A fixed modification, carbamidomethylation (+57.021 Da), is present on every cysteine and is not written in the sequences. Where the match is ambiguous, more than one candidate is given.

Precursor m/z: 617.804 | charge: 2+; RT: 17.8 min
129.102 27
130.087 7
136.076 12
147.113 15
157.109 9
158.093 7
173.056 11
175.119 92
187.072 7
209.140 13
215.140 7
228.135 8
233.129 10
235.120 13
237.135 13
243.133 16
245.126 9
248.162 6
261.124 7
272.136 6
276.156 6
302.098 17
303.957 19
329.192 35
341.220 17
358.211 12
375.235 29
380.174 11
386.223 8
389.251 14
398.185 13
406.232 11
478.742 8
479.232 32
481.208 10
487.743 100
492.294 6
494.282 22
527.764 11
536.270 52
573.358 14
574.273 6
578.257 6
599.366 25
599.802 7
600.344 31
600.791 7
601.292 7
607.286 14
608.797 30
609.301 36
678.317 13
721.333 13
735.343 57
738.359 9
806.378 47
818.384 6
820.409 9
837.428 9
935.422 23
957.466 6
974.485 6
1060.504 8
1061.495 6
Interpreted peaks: imm Y at 136.076, y1-H2O at 157.109, y1-NH3 at 158.093, y1 at 175.119, HV-CO internal at 209.140, a2 at 233.129, PH internal at 235.120, HV internal at 237.135, b2 at 261.124, b3-H2O at 380.174, b3 at 398.185, y7-H2O²⁺ at 478.742, b4-H2O at 479.232, HVED internal at 481.208, y7²⁺ at 487.743, y3 at 494.282, y8-NH3²⁺ at 527.764, y8²⁺ at 536.270, PHVED internal at 578.257, prec-H2O²⁺ at 608.797, y4 at 609.301, y5-NH3 at 721.333, y5 at 738.359, y6-NH3 at 820.409, y6 at 837.428, y7-NH3 at 957.466, y7 at 974.485, b8 at 1060.504
Candidate peptides:
* YPHVEDYRR, probability 0.99
Modified residues: none
Molecular formula: C55H79N17O16
Calculated monoisotopic mass: 1233.5891 Da
Backbone bonds with an ion: 7 of 8
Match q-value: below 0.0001
Protein: Proteasome activator complex subunit 3 (PSME3, P61289)
Protein's organism: Homo sapiens
Residues whose order the peaks leave open: Y7-R8
Likely co-fragmented peptide: DGEEAGAYDGPR, 2+, precursor 618.76. Ions: b2 at 173.056, b3 at 302.098, y3 at 329.192, y5 at 607.286, y7 at 735.343, y8 at 806.378, y9 at 935.422

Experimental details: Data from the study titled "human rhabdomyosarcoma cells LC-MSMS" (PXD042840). The sample analysed here came from Homo sapiens. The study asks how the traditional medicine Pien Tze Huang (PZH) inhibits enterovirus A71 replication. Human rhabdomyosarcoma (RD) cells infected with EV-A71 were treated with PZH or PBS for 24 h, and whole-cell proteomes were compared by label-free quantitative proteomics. The digestion used trypsin. Measured on Q Exactive HF (HCD).